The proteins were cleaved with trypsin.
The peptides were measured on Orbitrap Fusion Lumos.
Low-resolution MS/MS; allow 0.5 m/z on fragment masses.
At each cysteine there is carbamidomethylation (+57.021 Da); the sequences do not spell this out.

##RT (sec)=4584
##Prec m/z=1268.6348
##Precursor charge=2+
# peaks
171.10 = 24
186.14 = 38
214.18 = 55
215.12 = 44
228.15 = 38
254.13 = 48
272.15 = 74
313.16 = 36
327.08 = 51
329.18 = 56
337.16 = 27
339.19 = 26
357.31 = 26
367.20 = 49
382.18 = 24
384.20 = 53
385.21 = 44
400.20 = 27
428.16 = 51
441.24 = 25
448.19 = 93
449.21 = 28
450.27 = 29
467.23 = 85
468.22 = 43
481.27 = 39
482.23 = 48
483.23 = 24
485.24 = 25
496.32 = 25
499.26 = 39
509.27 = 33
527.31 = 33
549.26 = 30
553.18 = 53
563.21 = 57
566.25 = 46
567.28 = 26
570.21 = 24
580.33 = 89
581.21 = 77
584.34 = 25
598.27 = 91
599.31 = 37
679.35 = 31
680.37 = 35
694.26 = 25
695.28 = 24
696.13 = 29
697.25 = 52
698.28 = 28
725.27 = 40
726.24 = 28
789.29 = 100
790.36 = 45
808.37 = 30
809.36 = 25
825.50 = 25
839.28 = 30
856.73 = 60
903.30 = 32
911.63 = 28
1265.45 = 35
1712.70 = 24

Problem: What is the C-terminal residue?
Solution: That is lysine (K).

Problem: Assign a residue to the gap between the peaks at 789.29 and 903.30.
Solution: The spacing of 114.01 matches asparagine (N), whose residue mass is 114.04.

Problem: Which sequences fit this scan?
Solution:
#1 GITINVVQPGPIDTDINPEDGPM[Oxidation]K [99%]

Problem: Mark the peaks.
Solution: 448.19 = y4; 563.21 = y5; 789.29 = y7; 903.30 = y8; 171.10 = b2; 272.15 = b3; 499.26 = b5; 598.27 = b6; 697.25 = b7; 825.50 = b8; 911.63 = y17-18(2+); 254.13 = b3-18; 367.20 = b4-18; 481.27 = b5-18; 482.23 = b5-17; 580.33 = b6-18; 679.35 = b7-18; 680.37 = b7-17; 357.31 = a4; 570.21 = a6; 808.37 = y15(2+) or b8-17; 449.21 = y4 M+1; 599.31 = b6 M+1; 698.28 = b7 M+1; 790.36 = y7 M+1

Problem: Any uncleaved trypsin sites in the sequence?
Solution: None present.

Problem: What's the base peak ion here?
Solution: At m/z 789.29: y7, corresponding to the last 7 residues (PEDGPMK), charge 1+.

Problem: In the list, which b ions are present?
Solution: b2, b3, b5, b6, b7 and b8.